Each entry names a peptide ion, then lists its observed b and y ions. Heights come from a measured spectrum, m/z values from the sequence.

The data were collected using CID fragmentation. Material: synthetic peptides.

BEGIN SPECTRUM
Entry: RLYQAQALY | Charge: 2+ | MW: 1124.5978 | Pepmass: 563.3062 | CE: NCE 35
#1 mz[472.7693]=100 (b8++)
#2 mz[416.2272]=34 (b7++)
#3 mz[831.4471]=27 (b7)
#4 mz[944.5312]=21 (b8)
#5 mz[760.4100]=9 (b6)
#6 mz[295.1652]=7 (y2)
#7 mz[182.0812]=6 (y1)
#8 mz[366.2024]=4 (y3)
#9 mz[632.3515]=3 (b5)
#10 mz[380.7086]=2 (b6++)
#11 mz[433.2558]=2 (b3)
#12 mz[494.2609]=2 (y4)
END SPECTRUM

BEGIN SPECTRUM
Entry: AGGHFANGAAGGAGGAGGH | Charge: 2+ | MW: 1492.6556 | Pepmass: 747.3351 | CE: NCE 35
#1 mz[1024.4554]=100 (y14)
#2 mz[711.3169]=96 (y10)
#3 mz[953.4184]=82 (y13)
#4 mz[640.2798]=77 (y9)
#5 mz[839.3754]=67 (y12)
#6 mz[669.8004]=65 (b18++)
#7 mz[783.3533]=62 (b9)
#8 mz[655.2947]=60 (b7)
#9 mz[1171.5239]=60 (y15)
#10 mz[854.3904]=59 (b10)
#11 mz[541.2518]=54 (b6)
#12 mz[712.3162]=52 (b8)
#13 mz[470.2146]=48 (b5)
#14 mz[683.3058]=48 (y17++)
#15 mz[1338.5934]=48 (b18)
#16 mz[1039.4705]=43 (b13)
#17 mz[455.1997]=34 (y6)
#18 mz[641.2896]=34 (b17++)
#19 mz[654.7950]=28 (y16++)
#20 mz[323.1462]=27 (b4)
#21 mz[583.2583]=26 (y8)
#22 mz[782.3540]=24 (y11)
#23 mz[911.4119]=20 (b11)
#24 mz[398.1783]=18 (y5)
#25 mz[526.2368]=17 (y7)
#26 mz[1224.5504]=16 (b16)
#27 mz[968.4333]=15 (b12)
#28 mz[1153.5133]=13 (b15)
#29 mz[1096.4918]=12 (b14)
#30 mz[341.1568]=10 (y4)
#31 mz[577.2603]=7 (b15++)
#32 mz[270.1197]=6 (y3)
#33 mz[456.2096]=6 (b11++)
#34 mz[612.7789]=6 (b16++)
#35 mz[392.1803]=5 (b9++)
#36 mz[477.2128]=4 (y13++)
#37 mz[586.2656]=4 (y15++)
#38 mz[1281.5719]=4 (b17)
#39 mz[320.6435]=2 (y9++)
#40 mz[420.1914]=2 (y12++)
#41 mz[484.7203]=1 (b12++)
END SPECTRUM

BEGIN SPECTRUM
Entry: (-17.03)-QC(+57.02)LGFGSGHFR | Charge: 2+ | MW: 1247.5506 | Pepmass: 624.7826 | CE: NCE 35
#1 mz[660.3212]=100 (y6)
#2 mz[442.1755]=51 (b4)
#3 mz[603.2997]=28 (y5)
#4 mz[516.2678]=25 (y4)
#5 mz[864.4111]=23 (y8)
#6 mz[385.1540]=20 (b3)
#7 mz[807.3896]=19 (y7)
#8 mz[432.7092]=14 (y8++)
#9 mz[489.2512]=14 (y9++)
#10 mz[589.2439]=14 (b5)
#11 mz[322.1874]=13 (y2)
#12 mz[459.2463]=12 (y3)
#13 mz[272.0699]=11 (b2)
#14 mz[927.3777]=11 (b9)
#15 mz[404.1985]=9 (y7++)
#16 mz[1074.4462]=8 (b10)
#17 mz[569.2665]=4 (y10++)
#18 mz[646.2654]=4 (b6)
#19 mz[790.3188]=4 (b8)
#20 mz[537.7267]=3 (b10++)
#21 mz[733.2974]=3 (b7)
#22 mz[977.4952]=3 (y9)
#23 mz[302.1535]=2 (y5++)
#24 mz[330.6642]=2 (y6++)
#25 mz[464.1925]=2 (b9++)
END SPECTRUM

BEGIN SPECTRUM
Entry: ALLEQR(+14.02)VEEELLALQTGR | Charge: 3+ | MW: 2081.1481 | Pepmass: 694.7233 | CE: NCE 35
#1 mz[754.9196]=100 (b13++)
#2 mz[811.4616]=82 (b14++)
#3 mz[662.8590]=78 (b11++)
#4 mz[719.4010]=72 (b12++)
#5 mz[926.0148]=59 (b16++)
#6 mz[461.2467]=45 (y4)
#7 mz[574.3307]=45 (y5)
#8 mz[645.3679]=44 (y6)
#9 mz[606.3170]=32 (b10++)
#10 mz[875.4909]=21 (b15++)
#11 mz[333.1881]=19 (y3)
#12 mz[758.4519]=19 (y7)
#13 mz[954.5255]=14 (b17++)
#14 mz[679.3698]=9 (y12++)
#15 mz[232.1404]=8 (y2)
#16 mz[629.8355]=6 (y11++)
#17 mz[565.3142]=4 (y10++)
#18 mz[824.4988]=3 (b7)
#19 mz[828.4574]=3 (y14++)
#20 mz[949.5207]=3 (y16++)
#21 mz[412.7531]=2 (b7++)
#22 mz[427.2551]=2 (b4)
#23 mz[436.2716]=2 (y8++)
#24 mz[477.2744]=2 (b8++)
#25 mz[555.3137]=2 (b5)
#26 mz[871.5359]=2 (y8)
#27 mz[953.5414]=2 (b8)
#28 mz[1211.6266]=2 (b10)
#29 mz[1324.7107]=2 (b11)
#30 mz[287.6690]=1 (y5++)
#31 mz[500.7929]=1 (y9++)
#32 mz[541.7957]=1 (b9++)
#33 mz[725.4304]=1 (b6)
#34 mz[1437.7948]=1 (b12)
#35 mz[1508.8319]=1 (b13)
END SPECTRUM

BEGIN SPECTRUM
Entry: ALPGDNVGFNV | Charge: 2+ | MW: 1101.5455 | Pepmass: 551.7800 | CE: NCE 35
#1 mz[436.2191]=100 (y4)
#2 mz[667.3409]=100 (b7)
#3 mz[535.2875]=69 (y5)
#4 mz[871.4308]=61 (b9)
#5 mz[918.4316]=51 (y9)
#6 mz[232.1292]=43 (y2)
#7 mz[454.2296]=41 (b5)
#8 mz[649.3304]=39 (y6)
#9 mz[985.4738]=32 (b10)
#10 mz[568.2725]=27 (b6)
#11 mz[724.3624]=16 (b8)
#12 mz[185.1284]=15 (b2)
#13 mz[379.1976]=12 (y3)
#14 mz[764.3574]=9 (y7)
#15 mz[339.2027]=8 (b4)
#16 mz[821.3788]=4 (y8)
#17 mz[282.1812]=3 (b3)
#18 mz[1031.5156]=1 (y10)
END SPECTRUM